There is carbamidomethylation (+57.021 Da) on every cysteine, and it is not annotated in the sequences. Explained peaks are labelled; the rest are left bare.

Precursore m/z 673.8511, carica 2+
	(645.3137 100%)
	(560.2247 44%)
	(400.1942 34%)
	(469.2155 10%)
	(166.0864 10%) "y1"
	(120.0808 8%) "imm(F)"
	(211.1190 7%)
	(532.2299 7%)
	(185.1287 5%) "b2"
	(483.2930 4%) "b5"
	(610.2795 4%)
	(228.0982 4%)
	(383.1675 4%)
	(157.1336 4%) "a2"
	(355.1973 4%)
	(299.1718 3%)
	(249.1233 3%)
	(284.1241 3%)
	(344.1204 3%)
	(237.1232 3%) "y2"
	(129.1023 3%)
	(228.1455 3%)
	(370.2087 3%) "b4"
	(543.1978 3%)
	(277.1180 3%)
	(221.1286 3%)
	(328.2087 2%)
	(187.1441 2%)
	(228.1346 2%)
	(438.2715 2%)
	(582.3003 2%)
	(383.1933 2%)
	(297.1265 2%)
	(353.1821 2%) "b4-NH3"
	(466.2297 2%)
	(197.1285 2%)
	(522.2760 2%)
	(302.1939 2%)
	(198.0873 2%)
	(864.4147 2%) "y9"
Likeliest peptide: ALANLPEGVTGSAF
Estimated probability: 90%
Molecular formula: C60H95N15O20 | Theoretical neutral mass: 1345.6878 Da | Precursor mass error: -0.1 ppm | Intensity explained: 13% | Bond coverage: 5 of 13 | Protein: Peptidase M16 N-terminal domain-containing protein (ucr-2.3, Q9TZ33) | Residues: 295-308 | Protein's organism: Caenorhabditis elegans | Stretches of unproven order: A1-L2, A3-N4, P6-S12

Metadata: Species of origin: Caenorhabditis elegans. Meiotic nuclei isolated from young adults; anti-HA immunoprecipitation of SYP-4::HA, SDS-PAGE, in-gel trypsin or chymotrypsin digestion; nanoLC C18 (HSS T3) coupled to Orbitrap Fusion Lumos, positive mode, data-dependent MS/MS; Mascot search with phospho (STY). Conditions of this sample: strain: syp-4::ha(ie29); gfp::cosa-1(meIs8); genotype: HA-tagged SYP-4, GFP-tagged COSA-1; material: meiotic nuclei from germline; time: young adult (48 hours after L1); medium: peptone-enriched nematode growth medium with E. coli OP50; treatment: bait: anti-HA antibody (SYP-4::HA); extract: anti-HA immunoprecipitation, in-gel digestion. Proteins were digested with chymotrypsin.